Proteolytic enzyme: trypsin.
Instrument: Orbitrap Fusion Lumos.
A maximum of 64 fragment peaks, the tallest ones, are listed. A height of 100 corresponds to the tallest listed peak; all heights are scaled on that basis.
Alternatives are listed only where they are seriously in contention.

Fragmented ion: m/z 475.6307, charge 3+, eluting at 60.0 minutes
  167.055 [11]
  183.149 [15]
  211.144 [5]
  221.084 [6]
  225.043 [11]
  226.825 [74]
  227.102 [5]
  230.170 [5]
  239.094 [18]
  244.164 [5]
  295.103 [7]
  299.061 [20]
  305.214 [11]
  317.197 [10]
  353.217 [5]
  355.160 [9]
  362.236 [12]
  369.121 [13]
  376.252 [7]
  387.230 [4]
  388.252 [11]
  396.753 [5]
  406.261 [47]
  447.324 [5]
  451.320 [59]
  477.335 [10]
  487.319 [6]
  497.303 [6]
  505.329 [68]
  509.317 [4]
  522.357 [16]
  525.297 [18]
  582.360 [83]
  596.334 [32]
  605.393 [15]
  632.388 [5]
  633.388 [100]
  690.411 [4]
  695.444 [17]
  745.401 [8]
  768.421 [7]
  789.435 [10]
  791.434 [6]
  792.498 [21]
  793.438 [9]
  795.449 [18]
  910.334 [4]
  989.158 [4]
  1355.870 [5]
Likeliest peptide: (+304.21)-TVQPLMK(+304.21)
Match confidence: 99%
Elemental formula: C52[13C]14H115N11[15N]4O16S
Backbone bonds with an ion: 6 of 6
Neutral mass: 1423.870 Da
Residues the ladder does not order: none
Assignments: 183.149 PL-CO internal; 211.144 PL internal; 305.214 tag ion; 396.753 y4(2+); 406.261 b1; 451.320 y1; 477.335 a2; 487.319 b2-H2O; 505.329 b2; 582.360 y2; 605.393 a3; 633.388 b3; 695.444 y3; 792.498 y4